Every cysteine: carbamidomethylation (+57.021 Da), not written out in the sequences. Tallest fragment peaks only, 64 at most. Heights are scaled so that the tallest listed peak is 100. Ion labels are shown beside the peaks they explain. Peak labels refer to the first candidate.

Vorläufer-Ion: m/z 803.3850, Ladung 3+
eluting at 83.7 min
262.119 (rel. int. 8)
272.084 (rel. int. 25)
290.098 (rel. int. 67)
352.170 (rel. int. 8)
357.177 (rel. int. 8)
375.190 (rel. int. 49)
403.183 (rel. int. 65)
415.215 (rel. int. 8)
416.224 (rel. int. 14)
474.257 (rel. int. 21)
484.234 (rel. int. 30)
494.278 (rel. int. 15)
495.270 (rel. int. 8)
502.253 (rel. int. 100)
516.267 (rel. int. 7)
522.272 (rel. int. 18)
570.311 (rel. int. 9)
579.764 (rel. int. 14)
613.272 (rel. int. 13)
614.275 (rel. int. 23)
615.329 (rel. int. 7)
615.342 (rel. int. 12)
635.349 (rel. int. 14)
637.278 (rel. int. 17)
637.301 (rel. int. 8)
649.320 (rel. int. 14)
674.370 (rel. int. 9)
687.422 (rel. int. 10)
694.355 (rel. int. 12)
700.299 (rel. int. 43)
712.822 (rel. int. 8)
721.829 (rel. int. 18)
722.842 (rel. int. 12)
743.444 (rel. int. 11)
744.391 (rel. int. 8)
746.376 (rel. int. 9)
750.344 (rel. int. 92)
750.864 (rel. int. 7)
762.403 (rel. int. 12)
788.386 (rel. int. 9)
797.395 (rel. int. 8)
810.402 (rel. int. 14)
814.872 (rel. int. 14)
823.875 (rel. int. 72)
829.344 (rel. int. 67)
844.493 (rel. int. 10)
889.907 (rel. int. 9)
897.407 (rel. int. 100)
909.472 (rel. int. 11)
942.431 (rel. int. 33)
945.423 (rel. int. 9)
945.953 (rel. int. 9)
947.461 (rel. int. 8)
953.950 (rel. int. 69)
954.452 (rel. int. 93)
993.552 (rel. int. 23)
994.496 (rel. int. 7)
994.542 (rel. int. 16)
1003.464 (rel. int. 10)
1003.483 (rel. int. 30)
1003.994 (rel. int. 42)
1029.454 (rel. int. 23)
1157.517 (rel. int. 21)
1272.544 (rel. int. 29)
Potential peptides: no peptide assigned
Measured neutral mass: 2407.133 Da

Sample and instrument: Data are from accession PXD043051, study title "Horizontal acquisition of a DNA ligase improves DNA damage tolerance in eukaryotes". Source organism: Adineta vaga. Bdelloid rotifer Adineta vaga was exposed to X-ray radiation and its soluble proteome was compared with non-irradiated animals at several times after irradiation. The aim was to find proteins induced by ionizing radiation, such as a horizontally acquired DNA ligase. Sample conditions: material: whole animal soluble protein extract. Digestion protease: trypsin. Mass spectrometer: timsTOF Pro.